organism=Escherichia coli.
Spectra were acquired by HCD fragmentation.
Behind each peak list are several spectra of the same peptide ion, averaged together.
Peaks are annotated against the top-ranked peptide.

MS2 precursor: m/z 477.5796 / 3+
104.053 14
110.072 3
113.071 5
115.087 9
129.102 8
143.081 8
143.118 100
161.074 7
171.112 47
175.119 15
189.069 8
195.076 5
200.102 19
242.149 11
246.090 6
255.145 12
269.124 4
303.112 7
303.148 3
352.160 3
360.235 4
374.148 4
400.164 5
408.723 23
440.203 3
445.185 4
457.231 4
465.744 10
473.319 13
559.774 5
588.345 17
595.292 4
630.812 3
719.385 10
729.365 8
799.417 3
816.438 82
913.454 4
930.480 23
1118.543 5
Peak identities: 360.235 -> y3 +KRG | 473.319 -> y4 +L | 588.345 -> y5 +D | 719.385 -> y6 +M | 816.438 -> y7 +P | 408.723 -> y7++ | 930.480 -> y8 +N | 465.744 -> y8++ | 1118.543 -> y10 +GM | 559.774 -> y10++ | 595.292 -> y11++ +A | 630.812 -> y12++ +A | 171.112 -> b2 +AV | 242.149 -> b3 +A | 799.417 -> y7-NH3 | 913.454 -> y8-NH3 | 457.231 -> y8-NH3++ | 143.118 -> a2 | 115.087 -> int(AA-CO) | 143.081 -> int(AA) | 161.074 -> int(GM-CO) | 189.069 -> int(GM) | 200.102 -> int(AAG) | 246.090 -> int(MN) | 303.112 -> int(GMN) | 374.148 -> int(AGMN) | 400.164 -> int(GMNP) | 104.053 -> imm. M
Peptide: AVAAGMNPMDLKRG
Est. probability: 0.99
Chemical formula: C59H103N19O18S2 | Matched intensity: 86% | Bonds covered: 9 of 13 | Source protein: Chaperonin GroEL (groEL, P0A6F5) | Position in protein: 106-119 | Residues the ladder does not order: A1-V2, G5-M6, K12-G14